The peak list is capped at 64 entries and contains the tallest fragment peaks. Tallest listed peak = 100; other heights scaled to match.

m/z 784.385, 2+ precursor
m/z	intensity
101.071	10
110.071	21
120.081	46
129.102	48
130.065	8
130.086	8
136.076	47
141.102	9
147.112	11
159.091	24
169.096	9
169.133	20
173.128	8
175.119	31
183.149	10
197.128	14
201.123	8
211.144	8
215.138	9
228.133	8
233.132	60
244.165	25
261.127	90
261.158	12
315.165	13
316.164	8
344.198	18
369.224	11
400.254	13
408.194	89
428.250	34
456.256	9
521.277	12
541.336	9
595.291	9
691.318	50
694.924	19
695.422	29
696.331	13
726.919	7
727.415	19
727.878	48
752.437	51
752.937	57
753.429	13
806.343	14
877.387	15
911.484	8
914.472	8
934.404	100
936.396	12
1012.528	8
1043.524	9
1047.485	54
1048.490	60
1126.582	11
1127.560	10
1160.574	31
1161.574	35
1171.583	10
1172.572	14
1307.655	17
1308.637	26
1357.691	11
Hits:
1. M(+15.99)LFLLGADGGC(+57.02)IT(+27.99)R, 85%
Modified residues: oxidation on M1, carbamidomethylation on C11 and formylation on T13
Monoisotopic mass: 1566.7534 Da
Bond coverage: 8 of 13
Protein match: NADH-ubiquinone oxidoreductase 75 kDa subunit, mitochondrial (Ndufs1, Q91VD9)
Protein positions: 544-557
Protein's organism: Mus musculus
Order taken from the database: M1-L2, G9-T13
Assignments: 120.081 -> F immonium, 175.119 -> y1+, 197.128 -> b2-CH4SO+, 233.132 -> a2+, 261.127 -> b2+, 344.198 -> b3-CH4SO+, 408.194 -> b3+, 521.277 -> b4+, 691.318 -> y6+, 806.343 -> y7+, 877.387 -> y8+, 934.404 -> y9+, 1047.485 -> y10+, 1048.490 -> y10+ 13C, 1160.574 -> y11+, 1161.574 -> y11+ 13C, 1307.655 -> y12+

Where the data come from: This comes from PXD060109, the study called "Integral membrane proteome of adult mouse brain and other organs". Derived from Mus musculus. Sample conditions: genotype: wild type; material: heart; extract: integral membrane fraction (carbonate-extracted); time: adult. Proteins were digested with trypsin.